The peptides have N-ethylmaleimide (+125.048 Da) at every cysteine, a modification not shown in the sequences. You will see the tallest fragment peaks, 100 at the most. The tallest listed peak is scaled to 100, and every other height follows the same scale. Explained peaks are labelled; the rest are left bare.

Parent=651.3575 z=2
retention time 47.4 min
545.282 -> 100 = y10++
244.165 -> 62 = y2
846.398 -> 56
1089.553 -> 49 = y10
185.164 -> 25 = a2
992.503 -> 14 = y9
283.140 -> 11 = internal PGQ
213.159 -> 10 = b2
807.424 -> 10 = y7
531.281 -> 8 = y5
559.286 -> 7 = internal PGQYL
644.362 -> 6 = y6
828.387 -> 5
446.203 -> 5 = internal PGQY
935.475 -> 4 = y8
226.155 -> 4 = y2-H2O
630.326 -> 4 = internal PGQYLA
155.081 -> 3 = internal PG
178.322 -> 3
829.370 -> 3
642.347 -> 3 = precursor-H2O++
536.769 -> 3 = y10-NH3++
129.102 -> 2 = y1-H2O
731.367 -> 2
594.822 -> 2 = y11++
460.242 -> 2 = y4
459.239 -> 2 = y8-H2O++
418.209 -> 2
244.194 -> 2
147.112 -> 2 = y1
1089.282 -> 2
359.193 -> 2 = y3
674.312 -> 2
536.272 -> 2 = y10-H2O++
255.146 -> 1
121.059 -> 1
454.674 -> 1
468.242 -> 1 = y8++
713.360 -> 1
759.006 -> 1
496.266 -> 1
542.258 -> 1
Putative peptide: IVPGQYLATDPK
Est. probability: 0.99
Elemental formula: C60H96N14O18; Theoretical neutral mass: 1300.7027 Da; Mass error: -1.7 ppm; Share of listed intensity explained: 80%; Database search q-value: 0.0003; Measured neutral mass: 1300.700 Da; Order taken from the database: none

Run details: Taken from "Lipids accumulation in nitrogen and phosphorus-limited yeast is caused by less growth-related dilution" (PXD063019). Organisms in this study: Yarrowia lipolytica and Rhodotorula toruloides. Sample details: strain: IFO0880; material: cells; method: label-free data-dependent acquisition, Orbitrap Fusion Lumos. The proteins were cleaved with trypsin. How were the ions fragmented? By HCD.